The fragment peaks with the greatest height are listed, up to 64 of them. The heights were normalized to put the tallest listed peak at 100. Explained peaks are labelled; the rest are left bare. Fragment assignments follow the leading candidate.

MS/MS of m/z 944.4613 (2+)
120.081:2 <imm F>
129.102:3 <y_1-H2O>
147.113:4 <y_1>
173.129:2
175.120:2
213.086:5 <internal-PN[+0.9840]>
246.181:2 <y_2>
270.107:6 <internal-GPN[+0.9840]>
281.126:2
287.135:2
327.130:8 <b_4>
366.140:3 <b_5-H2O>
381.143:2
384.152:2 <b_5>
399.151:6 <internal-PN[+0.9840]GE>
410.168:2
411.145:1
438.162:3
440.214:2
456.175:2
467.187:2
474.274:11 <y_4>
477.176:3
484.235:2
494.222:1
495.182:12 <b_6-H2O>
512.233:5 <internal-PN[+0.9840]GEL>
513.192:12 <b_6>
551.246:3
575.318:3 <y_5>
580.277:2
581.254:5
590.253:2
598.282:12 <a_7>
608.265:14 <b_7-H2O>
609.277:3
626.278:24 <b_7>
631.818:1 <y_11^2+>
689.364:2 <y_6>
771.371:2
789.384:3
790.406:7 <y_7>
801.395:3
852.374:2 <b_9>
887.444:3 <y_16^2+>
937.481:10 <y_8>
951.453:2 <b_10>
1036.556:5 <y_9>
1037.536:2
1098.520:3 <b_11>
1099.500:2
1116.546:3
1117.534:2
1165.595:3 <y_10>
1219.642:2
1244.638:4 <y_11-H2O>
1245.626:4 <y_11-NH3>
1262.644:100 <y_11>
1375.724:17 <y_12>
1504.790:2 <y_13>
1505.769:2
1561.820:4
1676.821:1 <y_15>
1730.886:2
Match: GGPN[+0.9840]GELPEVFTNTPMVK
Conf.: 98%
Alternative assignments: none found
Mods: deamidation on N4 | Precursor mass error: -0.2 ppm | Cleavages seen: 15 of 17 | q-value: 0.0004 | Neutral mass: 1886.908 Da | Residues whose order the peaks leave open: P15-M16

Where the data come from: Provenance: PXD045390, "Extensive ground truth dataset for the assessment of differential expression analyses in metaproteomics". The proteins had been digested by trypsin. MS instrument: Orbitrap Exploris 480 | fragmentation: HCD.